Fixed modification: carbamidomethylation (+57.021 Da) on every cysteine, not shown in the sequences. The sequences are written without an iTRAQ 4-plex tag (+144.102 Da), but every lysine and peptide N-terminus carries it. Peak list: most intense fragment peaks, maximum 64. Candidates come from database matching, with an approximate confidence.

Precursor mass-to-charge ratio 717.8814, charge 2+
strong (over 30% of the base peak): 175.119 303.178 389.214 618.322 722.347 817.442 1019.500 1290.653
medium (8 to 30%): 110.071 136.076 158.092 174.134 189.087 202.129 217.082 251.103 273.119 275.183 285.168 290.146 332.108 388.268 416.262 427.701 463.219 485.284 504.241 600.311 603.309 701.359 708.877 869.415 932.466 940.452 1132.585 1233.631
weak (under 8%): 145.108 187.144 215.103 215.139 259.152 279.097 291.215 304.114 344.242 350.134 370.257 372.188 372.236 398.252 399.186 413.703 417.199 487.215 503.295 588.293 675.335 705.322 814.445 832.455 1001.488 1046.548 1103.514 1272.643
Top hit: GTISDTIVDVDR - 99%
Formula: C57[13C]3H103N16[15N]O23; Calculated monoisotopic mass: 1433.7484 Da; Error: -0.1 ppm; Cleavages seen: 10 of 11; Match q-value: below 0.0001; Protein: Dehydrogenase/reductase SDR family member 7B (Dhrs7b, Q99J47); Species: Mus musculus; Observed mass: 1433.748 Da; Residues whose order the peaks leave open: T6-I7
Peak assignments: 175.119: y1+, 290.146: y2+, 389.214: y3+, 504.241: y4+, 603.309: y5+, 817.442: y7+, 932.466: y8+, 1019.500: y9+, 1132.585: y10+, 1233.631: y11+, 202.129: b1+, 303.178: b2+, 416.262: b3+, 503.295: b4+, 618.322: b5+, 832.455: b7+, 1046.548: b9+, 158.092: y1-NH3+, 273.119: y2-NH3+, 372.188: y3-NH3+, 487.215: y4-NH3+, 1001.488: y9-H2O+, 285.168: b2-H2O+, 398.252: b3-H2O+, 485.284: b4-H2O+, 600.311: b5-H2O+, 701.359: b6-H2O+, 814.445: b7-H2O+, 174.134: a1+, 275.183: a2+, 388.268: a3+, 708.877: p-H2O++, 187.144: int TI-CO, 189.087: int DT-CO, 215.103: int VD, 215.139: int TI, 217.082: int DT, 304.114: int SDT, 417.199: int TISD, 145.108: cleaved tag

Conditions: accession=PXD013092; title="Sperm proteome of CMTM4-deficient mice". The material is from Mus musculus. Recorded for this sample: material: sperm; itraq mix: Cmtm4 knockout and wild type. Protein cleavage by trypsin. Acquisition was done on Q Exactive.